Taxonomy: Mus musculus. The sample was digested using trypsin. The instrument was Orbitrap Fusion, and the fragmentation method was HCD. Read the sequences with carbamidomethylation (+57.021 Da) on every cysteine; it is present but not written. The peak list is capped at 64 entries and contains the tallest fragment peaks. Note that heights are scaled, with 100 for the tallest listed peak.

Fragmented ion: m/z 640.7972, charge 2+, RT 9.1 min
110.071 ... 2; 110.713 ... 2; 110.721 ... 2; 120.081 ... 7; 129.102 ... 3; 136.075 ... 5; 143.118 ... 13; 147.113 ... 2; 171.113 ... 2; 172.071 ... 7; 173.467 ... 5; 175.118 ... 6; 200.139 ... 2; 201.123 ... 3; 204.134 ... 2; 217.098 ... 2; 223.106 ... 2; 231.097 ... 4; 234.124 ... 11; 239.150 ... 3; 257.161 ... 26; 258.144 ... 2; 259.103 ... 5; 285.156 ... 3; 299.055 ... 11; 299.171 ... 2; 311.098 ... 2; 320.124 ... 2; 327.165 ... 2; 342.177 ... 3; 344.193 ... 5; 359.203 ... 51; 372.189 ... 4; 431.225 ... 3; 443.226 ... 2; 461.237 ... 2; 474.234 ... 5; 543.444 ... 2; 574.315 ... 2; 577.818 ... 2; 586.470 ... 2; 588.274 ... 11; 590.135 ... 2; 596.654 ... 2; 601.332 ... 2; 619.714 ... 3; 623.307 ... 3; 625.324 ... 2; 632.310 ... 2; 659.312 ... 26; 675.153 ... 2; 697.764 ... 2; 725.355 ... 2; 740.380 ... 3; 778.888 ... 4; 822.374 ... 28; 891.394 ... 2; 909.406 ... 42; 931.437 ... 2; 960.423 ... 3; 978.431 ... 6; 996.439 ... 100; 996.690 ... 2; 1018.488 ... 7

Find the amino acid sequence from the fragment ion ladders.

Converting the precursor at m/z 640.7972 (2+) to neutral mass gives 1279.580 Da.

In the y series, reading runs from the C-terminus and begins at water plus a proton (19.018):
y1 175.118: +156.100 = R
y3 359.203: +184.085 = possibly P + S (order not shown)
y4 474.234: +115.031 = D
y5 588.274: +114.040 = N
y6 659.312: +71.038 = A
y7 822.374: +163.062 = Y
y8 909.406: +87.032 = S
y9 996.439: +87.033 = S
MH+ exceeds the last y ion by 284.15, corresponding to possibly Q + R (order not shown)

b series read N-terminus first; origin at a proton (1.007):
b(n) 172.071: +171.064 = possibly G + N (order not shown)
b(n) 285.156: +113.085 = L/I
b(n) 372.189: +87.033 = S

Putting the steps together: (171.064 Da)LSSYAND(184.085 Da)R. This is not a full sequence. Leu and Ile weigh the same, so both are written L.

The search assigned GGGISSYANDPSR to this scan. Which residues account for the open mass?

GGG accounts for the 171.064 gap (calc. 171.064).
PS accounts for the 184.085 gap (calc. 184.085).
Total: 1279.579 Da calculated, 1279.580 Da from the precursor.

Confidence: 0.99
Assignments: y(1) at 175.118; y(3) at 359.203; y(4) at 474.234; y(5) at 588.274; y(6) at 659.312; y(7) at 822.374; y(8) at 909.406; y(9) at 996.439; b(3) at 172.071; b(4) at 285.156; b(5) at 372.189; y(3)-NH3 at 342.177; y(8)-H2O at 891.394; y(9)-H2O at 978.431; a(4) at 257.161; a(5) at 344.193; int. GI-CO at 143.118; int. GI at 171.113; int. IS at 201.123; int. GIS at 258.144; imm Y at 136.075